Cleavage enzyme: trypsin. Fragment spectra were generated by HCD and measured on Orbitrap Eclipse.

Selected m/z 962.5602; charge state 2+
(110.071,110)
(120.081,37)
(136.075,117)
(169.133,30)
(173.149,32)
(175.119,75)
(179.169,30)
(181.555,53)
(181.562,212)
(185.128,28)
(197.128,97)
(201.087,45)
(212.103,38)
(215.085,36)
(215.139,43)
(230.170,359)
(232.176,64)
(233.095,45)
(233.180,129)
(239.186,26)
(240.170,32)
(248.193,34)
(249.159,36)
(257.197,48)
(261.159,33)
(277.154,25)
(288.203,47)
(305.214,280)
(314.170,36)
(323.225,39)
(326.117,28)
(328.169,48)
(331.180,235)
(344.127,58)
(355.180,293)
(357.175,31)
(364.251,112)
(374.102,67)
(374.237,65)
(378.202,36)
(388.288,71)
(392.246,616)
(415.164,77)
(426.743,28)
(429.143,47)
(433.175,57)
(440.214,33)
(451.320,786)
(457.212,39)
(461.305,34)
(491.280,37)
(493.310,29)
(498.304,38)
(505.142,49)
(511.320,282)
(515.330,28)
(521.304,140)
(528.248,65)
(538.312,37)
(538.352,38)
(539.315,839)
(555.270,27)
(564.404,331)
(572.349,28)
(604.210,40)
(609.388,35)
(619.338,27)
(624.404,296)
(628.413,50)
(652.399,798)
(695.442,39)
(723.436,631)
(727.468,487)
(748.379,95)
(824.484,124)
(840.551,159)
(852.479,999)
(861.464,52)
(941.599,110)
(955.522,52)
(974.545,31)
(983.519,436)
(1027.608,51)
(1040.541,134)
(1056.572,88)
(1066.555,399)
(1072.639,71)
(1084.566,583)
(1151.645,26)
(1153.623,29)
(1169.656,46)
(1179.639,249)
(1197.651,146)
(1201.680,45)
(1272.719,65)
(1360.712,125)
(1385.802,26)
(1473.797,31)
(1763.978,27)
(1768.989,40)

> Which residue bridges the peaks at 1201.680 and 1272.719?
A difference of 71.039 is observed; it matches alanine (A), residue mass 71.037.

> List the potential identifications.
[TMTpro]-SFIAEMTIYIK[TMTpro]
Confidence: confident, 99%

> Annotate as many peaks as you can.
451.320  y1
564.404  y2
727.468  y3
840.551  y4
941.599  y5
1072.639  y6
1201.680  y7
1272.719  y8
1385.802  y9
392.246  b1
539.315  b2
652.399  b3
723.436  b4
852.479  b5
983.519  b6
1084.566  b7
1197.651  b8
1360.712  b9
1473.797  b10
521.304  b2-H2O
1066.555  b7-H2O
1179.639  b8-H2O
364.251  a1
511.320  a2
624.404  a3
695.442  a4
824.484  a5
955.522  a6
1056.572  a7
1169.656  a8
185.128  internal IA
197.128  internal TI-H2O
201.087  internal AE
215.085  internal MT-H2O
215.139  internal TI
233.095  internal MT
249.159  internal IY-CO
261.159  internal FI
277.154  internal IY
314.170  internal IAE
378.202  internal TIY
433.175  internal AEMT
120.081  imm(F)
136.075  imm(Y)
305.214  intact tag

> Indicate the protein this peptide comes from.
ATP-dependent RNA helicase A (DHX9, Q08211), residues 210 to 220.

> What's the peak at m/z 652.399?
m/z 652.399, ion b3, the first 3 residues (SFI), charge 1+.

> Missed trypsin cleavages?
No site was missed.